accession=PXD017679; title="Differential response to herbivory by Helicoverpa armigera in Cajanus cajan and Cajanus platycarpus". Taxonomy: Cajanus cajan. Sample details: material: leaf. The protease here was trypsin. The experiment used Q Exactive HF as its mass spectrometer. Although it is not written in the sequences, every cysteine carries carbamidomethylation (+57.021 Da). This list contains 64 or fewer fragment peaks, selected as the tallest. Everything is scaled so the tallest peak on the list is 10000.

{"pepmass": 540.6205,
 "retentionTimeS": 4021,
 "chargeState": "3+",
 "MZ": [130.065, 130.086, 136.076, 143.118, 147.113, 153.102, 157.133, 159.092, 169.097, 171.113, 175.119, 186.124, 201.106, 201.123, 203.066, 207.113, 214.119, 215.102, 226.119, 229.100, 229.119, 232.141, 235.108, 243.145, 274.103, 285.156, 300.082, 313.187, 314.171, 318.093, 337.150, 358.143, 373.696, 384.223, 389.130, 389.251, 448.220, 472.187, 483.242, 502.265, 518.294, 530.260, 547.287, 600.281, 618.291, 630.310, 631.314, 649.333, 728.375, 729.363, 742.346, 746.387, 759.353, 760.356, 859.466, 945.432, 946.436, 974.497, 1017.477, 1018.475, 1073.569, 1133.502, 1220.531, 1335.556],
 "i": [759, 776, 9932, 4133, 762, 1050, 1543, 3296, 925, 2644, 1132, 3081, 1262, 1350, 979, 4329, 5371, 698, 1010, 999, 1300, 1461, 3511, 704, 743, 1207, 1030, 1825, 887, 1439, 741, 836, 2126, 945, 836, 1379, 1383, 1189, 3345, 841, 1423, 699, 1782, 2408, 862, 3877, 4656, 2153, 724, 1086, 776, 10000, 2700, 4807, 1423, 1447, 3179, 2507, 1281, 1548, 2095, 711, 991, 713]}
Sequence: YAVNVVDIPMENKK
Probability correct: 0.99
PTMs: none; Elemental formula: C72H118N18O22S; Calculated mass: 1618.8389 Da; Error: +0.5 ppm; Intensity explained: 62%; Backbone bonds with an ion: 10 of 13; Observed mass: 1618.840 Da; Residues the ladder does not order: Y1-A2, V3-N4, N12-K13
Annotation: 130.086 = y1-17; 136.076 = immonium Y; 143.118 = AV-28 internal; 147.113 = y1; 171.113 = AV internal; 186.124 = VN-28 internal; 201.106 = PM-28 internal; 201.123 = DI-28 internal; 207.113 = a2; 214.119 = VN internal; 215.102 = VD internal; 229.100 = PM internal; 229.119 = DI internal; 235.108 = b2; 243.145 = NK internal; 285.156 = AVN internal; 313.187 = VNV internal; 314.171 = VVD internal; 358.143 = PME internal; 373.696 = y6^2+; 384.223 = AVNV internal; 389.251 = y3; 448.220 = b4; 472.187 = PMEN internal; 518.294 = y4; 530.260 = b5-17; 547.287 = b5; 600.281 = PMENK internal; 649.333 = y5; 728.375 = y6-18; 729.363 = y6-17; 746.387 = y6; 859.466 = y7; 974.497 = y8; 1073.569 = y9